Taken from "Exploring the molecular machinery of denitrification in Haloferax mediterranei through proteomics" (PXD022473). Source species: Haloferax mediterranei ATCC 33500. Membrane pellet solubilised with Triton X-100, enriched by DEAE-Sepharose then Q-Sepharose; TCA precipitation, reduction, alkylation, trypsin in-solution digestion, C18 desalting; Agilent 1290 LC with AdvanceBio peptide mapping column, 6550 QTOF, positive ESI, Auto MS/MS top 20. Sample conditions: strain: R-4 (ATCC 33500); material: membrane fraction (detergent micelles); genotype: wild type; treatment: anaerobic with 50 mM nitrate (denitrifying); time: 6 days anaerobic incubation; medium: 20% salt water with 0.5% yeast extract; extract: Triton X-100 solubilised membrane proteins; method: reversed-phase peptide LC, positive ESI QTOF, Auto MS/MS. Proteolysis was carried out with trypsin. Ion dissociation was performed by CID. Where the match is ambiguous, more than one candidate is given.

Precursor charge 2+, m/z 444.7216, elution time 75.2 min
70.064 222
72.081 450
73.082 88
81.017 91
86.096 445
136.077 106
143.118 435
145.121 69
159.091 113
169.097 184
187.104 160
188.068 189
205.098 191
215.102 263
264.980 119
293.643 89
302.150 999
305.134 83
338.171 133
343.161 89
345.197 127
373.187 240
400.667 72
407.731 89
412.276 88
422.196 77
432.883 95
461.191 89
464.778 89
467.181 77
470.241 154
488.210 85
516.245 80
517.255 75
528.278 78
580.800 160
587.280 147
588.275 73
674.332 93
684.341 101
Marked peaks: 205.098 = y1; 302.150 = y2; 373.187 = y3; 674.332 = y6; 215.102 = b2; 516.245 = b5; 587.280 = b6; 684.341 = b7; 187.104 = a2; 169.097 = AP internal; 470.241 = PGFAP internal; 70.064 = imm P; 72.081 = imm V; 159.091 = imm W
Candidate peptides:
* VDPGFAPW (confidence 90%)
Share of listed intensity explained: 51%; Bond coverage: 4 of 7; Observed mass: 887.429 Da